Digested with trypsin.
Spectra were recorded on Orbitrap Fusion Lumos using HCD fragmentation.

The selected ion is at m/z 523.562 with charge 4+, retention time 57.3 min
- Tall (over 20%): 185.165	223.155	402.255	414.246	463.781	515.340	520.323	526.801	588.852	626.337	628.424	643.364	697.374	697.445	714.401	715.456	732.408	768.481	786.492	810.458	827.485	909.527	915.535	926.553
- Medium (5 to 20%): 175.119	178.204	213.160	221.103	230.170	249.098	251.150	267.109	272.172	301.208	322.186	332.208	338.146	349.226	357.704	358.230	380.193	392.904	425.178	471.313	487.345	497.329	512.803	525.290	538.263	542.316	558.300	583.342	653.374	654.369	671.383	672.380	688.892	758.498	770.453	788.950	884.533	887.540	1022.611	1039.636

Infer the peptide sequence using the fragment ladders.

For precursor m/z 523.562 and charge 4+: neutral mass 2090.219 Da.

y series | from C-terminus | start H2O + H+ (19.018):
y1 175.119: +156.101 = R
y2 272.172: +97.053 = P
y 542.316: +270.144 = a gap that may be N + R (this step gives no order)
y 643.364: +101.048 = T
y 714.401: +71.037 = A
y 827.485: +113.084 = L/I
y 926.553: +99.068 = V
y 1039.636: +113.083 = L/I
Taking the last y ion from MH+ leaves 1051.59 = an unresolved gap

Beginning at a proton (1.007), read the b ions from the N-terminus:
b1 301.208: +300.201 = A with the terminal +229.16
b2 402.255: +101.047 = T
b3 515.340: +113.085 = L/I
b4 628.424: +113.084 = L/I
b5 715.456: +87.032 = S
b6 786.492: +71.036 = A
b7 915.535: +129.043 = E

b 915.535 plus y 1039.636 differs from the neutral mass plus two protons by 137.06 = H

The steps fix [TMT6plex]-ATLLSAEHLVLAT<270.144>PR, where a mass stands for residues that they leave open. L stands for leucine or isoleucine, which have the same mass.

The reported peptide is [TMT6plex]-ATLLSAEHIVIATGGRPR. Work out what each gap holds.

- GGR: calculated 270.144, observed 270.144
Total: 2090.216 Da calculated, 2090.219 Da from the precursor.

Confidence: 99%
Peak identities:
175.119 → y1+
272.172 → y2+
542.316 → y5+
643.364 → y6+
322.186 → y6++
714.401 → y7+
357.704 → y7++
827.485 → y8+
414.246 → y8++
926.553 → y9+
463.781 → y9++
1039.636 → y10+
520.323 → y10++
588.852 → y11++
392.904 → y11+++
653.374 → y12++
688.892 → y13++
732.408 → y14++
788.950 → y15++
301.208 → b1+
402.255 → b2+
515.340 → b3+
628.424 → b4+
715.456 → b5+
786.492 → b6+
915.535 → b7+
526.801 → b8++
583.342 → b9++
525.290 → y5-NH3+
626.337 → y6-NH3+
697.374 → y7-NH3+
810.458 → y8-NH3+
909.527 → y9-NH3+
1022.611 → y10-NH3+
497.329 → b3-H2O+
697.445 → b5-H2O+
768.481 → b6-H2O+
487.345 → a3+
758.498 → a6+
887.540 → a7+
185.165 → int(IV-CO)
213.160 → int(IV)
223.155 → int(HI-CO)
249.098 → int(EH-H2O)
251.150 → int(HI)
267.109 → int(EH)
338.146 → int(AEH)
380.193 → int(EHI)
425.178 → int(SAEH)
230.170 → whole tag